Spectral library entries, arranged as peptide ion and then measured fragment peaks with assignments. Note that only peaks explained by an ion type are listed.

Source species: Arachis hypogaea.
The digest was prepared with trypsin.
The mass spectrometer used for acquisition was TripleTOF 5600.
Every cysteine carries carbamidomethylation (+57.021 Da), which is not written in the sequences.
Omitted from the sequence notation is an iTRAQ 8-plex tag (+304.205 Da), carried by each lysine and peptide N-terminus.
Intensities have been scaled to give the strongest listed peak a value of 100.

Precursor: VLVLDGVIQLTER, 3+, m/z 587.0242
158.091 : 17% <y1-NH3+>, 341.216 : 12% <int VIQ>, 376.287 : 15% <a1+>,
404.278 : 100% <b1+>, 405.210 : 16% <y3+>, 517.361 : 74% <b2+>,
518.297 : 31% <y4+>, 616.445 : 16% <b3+>, 646.348 : 23% <y5+>,
729.520 : 6% <b4+>, 741.429 : 5% <y6-H2O+>, 844.532 : 8% <b5+>,
901.569 : 23% <b6+>, 915.510 : 20% <y8+>, 1000.621 : 5% <b7+>,
1030.571 : 22% <y9+>
Chance of being right: 99%